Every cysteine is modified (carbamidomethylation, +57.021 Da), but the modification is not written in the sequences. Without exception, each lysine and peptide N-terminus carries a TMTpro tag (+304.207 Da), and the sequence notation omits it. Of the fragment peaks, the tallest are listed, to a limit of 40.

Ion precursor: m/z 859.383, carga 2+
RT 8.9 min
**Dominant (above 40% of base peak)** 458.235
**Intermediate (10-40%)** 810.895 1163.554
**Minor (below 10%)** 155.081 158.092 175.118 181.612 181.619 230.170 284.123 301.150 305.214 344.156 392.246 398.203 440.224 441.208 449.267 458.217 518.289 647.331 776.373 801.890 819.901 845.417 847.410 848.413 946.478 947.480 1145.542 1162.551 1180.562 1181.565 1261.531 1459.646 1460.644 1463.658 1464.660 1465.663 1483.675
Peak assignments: [(155.081, "int PG"), (158.092, "y1-NH3"), (175.118, "y1"), (284.123, "int PGE"), (305.214, "intact tag"), (344.156, "y3-NH3"), (392.246, "b1"), (440.224, "y4-H2O"), (441.208, "y4-NH3"), (449.267, "b2"), (458.235, "y4"), (518.289, "b3-H3PO4"), (647.331, "b4-H3PO4"), (776.373, "b5-H3PO4"), (847.410, "b6-H3PO4"), (848.413, "b6-H3PO4 M+1"), (946.478, "b7-H3PO4"), (947.480, "b7-H3PO4 M+1"), (1162.551, "b9-H3PO4")]
Candidate: SGS[Phospho]EEAVTDPGER (prob. 99%)
Modified residues: phosphorylation on S3
Elemental formula: C60[13C]7H110N17[15N]2O31P
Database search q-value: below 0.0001
Source protein: Piezo-type mechanosensitive ion channel component 1 (PIEZO1, Q92508)
Protein positions: 1619-1631
Taxon: Homo sapiens
Order not shown by the fragments: S3-D9, P10-E12

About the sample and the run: Species sampled: Homo sapiens. Sample conditions: strain: RPE1; material: cells; tmt mix: wild type and Cdh1 mutant, barasertib and untreated. Cleavage enzyme: trypsin. Measured on Orbitrap Eclipse (HCD).